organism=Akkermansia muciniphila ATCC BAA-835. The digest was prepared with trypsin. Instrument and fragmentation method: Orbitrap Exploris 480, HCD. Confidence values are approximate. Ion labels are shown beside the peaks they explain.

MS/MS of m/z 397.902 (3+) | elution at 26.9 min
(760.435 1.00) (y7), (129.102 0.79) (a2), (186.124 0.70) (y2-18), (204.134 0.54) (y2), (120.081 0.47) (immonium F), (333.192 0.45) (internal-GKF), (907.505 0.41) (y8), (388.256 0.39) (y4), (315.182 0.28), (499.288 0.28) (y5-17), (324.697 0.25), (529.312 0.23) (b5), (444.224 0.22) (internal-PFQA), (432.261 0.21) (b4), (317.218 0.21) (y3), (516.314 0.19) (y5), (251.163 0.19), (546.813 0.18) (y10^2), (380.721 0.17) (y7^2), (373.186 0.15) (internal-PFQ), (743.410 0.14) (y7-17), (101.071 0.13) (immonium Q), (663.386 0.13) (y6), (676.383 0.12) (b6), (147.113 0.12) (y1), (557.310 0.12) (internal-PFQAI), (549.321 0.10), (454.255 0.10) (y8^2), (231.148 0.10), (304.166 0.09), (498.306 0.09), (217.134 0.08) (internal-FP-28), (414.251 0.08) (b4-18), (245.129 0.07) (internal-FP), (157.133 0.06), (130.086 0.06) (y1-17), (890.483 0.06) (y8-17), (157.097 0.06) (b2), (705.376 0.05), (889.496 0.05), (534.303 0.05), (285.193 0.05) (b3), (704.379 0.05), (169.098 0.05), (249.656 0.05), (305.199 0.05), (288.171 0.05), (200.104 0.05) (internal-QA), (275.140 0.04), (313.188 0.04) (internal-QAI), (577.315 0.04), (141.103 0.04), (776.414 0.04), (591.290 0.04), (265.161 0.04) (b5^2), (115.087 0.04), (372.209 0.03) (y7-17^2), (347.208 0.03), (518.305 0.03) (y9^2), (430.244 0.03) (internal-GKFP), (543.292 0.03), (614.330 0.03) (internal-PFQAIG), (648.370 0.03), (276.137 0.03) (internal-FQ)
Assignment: VGKFPFQAIGK (99%)
Modified residues: none; Calculated mass: 1190.6812 Da; Backbone bonds with an ion: 10 of 10; Protein match: Dihydrolipoyl dehydrogenase (Amuc_1689, B2UM63); Residues: 372-382; Organism: Akkermansia muciniphila; Measured neutral mass: 1190.684 Da